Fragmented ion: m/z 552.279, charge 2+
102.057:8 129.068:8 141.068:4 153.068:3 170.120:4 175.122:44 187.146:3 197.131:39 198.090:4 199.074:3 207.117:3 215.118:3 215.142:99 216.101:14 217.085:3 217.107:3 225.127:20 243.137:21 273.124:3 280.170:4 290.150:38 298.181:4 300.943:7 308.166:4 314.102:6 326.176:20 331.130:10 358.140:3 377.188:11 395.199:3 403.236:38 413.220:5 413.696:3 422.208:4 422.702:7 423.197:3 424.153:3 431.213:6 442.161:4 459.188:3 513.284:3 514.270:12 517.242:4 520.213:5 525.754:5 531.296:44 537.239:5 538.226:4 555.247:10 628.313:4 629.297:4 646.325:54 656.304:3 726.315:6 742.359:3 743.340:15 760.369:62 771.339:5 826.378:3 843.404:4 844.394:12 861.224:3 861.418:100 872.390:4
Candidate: ELTNDQLDR
ID confidence: 99%
Modifications: none | Molecular formula: C44H74N14O19 | Explained intensity: 79% | Bonds covered: 7 of 8 | Measured neutral mass: 1102.543 Da | Order not fixed by the main ion series: E1-L2
Peak assignments:
175.122	y1
290.150	y2
403.236	y3
531.296	y4
646.325	y5
760.369	y6
861.418	y7
431.213	y7^2
243.137	b2
273.124	y2-NH3
513.284	y4-H2O
514.270	y4-NH3
628.313	y5-H2O
629.297	y5-NH3
742.359	y6-H2O
743.340	y6-NH3
843.404	y7-H2O
844.394	y7-NH3
422.208	y7-H2O^2
422.702	y7-NH3^2
225.127	b2-H2O
326.176	b3-H2O
555.247	b5-H2O
102.057	a1
215.142	a2
198.090	int. TN-H2O
216.101	int. TN
331.130	int. TND
358.140	int. NDQ
459.188	int. TNDQ

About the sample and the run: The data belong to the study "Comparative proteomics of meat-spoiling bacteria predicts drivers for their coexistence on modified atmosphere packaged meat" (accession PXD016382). The protease here was trypsin. Instrument and fragmentation method: Q Exactive HF-X, HCD.